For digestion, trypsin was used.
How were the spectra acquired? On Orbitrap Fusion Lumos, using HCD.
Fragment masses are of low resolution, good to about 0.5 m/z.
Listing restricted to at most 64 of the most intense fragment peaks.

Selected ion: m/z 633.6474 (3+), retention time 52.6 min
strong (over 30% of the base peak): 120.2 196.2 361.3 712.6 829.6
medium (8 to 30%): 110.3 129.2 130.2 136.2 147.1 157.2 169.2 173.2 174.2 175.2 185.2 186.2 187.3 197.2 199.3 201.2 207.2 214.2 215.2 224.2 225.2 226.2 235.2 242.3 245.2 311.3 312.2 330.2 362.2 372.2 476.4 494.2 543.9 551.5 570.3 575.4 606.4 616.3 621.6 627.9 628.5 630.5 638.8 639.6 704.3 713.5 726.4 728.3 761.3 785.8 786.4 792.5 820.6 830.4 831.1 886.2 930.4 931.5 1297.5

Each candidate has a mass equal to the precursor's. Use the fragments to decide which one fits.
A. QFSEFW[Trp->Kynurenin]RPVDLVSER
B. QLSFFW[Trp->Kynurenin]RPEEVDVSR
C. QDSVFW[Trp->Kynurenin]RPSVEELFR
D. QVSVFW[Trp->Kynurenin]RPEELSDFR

B, which is QLSFFW[Trp->Kynurenin]RPEEVDVSR.

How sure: good
Assignments:
Imm-F	120.2
y1-H2O	157.2
y1	175.2
a2	214.2
b2-H2O	224.2
b2	242.3
y2-NH3	245.2
b3-H2O	311.3
b3-NH3 or b5^2+	312.2
y3	361.3
y3 isotope	362.2
y4 or b4	476.4
y9^2+	543.9
y5	575.4
b5-NH3	606.4
prec-H2O^3+	627.9
y10^2+	638.8
y6	704.3
y11^2+ or b11^2+	712.6
y13^2+	829.6
y14^2+	886.2
y8	930.4
y8 isotope	931.5